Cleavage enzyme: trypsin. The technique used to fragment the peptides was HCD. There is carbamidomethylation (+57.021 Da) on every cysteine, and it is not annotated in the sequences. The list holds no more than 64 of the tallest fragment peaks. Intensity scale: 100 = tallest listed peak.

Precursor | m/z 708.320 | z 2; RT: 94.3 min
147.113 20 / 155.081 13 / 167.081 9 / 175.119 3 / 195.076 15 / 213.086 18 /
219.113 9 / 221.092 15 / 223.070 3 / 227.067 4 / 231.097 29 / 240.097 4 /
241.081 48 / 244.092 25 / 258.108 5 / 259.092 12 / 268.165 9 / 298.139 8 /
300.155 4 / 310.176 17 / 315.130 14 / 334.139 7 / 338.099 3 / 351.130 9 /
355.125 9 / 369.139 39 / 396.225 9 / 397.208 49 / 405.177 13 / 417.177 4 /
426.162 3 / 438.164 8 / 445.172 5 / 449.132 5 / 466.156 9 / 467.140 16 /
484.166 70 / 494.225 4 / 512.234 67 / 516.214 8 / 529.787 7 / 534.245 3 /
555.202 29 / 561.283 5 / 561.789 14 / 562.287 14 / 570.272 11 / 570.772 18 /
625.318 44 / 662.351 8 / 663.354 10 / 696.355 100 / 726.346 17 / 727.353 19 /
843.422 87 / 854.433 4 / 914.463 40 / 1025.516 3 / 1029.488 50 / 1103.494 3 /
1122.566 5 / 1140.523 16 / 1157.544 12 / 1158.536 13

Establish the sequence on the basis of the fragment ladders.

Precursor neutral mass is 1414.625 Da (m/z 708.320, charge state 2+).

y ions read from the C-terminal end; the starting point is water plus a proton (19.018):
y1 147.113: +128.095 = K
y2 310.176: +163.063 = Y
y3 397.208: +87.032 = S
y4 512.234: +115.026 = D
y5 625.318: +113.084 = L/I
y6 696.355: +71.037 = A
y7 843.422: +147.067 = F
y8 914.463: +71.041 = A
y9 1029.488: +115.025 = D
y10 1157.544: +128.056 = Q
From the last y ion to the whole peptide (MH+): 258.09 = maybe E + E

Reading, N- to C-terminus: [gap 258.09]QDAFALDSYK (unresolved stretches are given as masses). I and L are not distinguished.

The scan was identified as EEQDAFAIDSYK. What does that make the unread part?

EE weighs 258.085, for the gap of 258.09.
Whole peptide: calculated 1414.625 Da, measured 1414.625.

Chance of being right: 0.99
Identified fragments:
147.113	y1
219.113	int. AF
231.097	a2
240.097	int. EQ-H2O
241.081	b2-H2O
244.092	int. QD
258.108	int. EQ
259.092	b2
300.155	int. AID
310.176	y2
315.130	int. QDA
334.139	int. DAF
369.139	b3-H2O
397.208	y3
405.177	int. DAFA
484.166	b4-H2O
494.225	y4-H2O
512.234	y4
555.202	b5-H2O
570.272	y10-H2O²⁺
625.318	y5
696.355	y6
843.422	y7
914.463	y8
1029.488	y9
1140.523	y10-NH3
1157.544	y10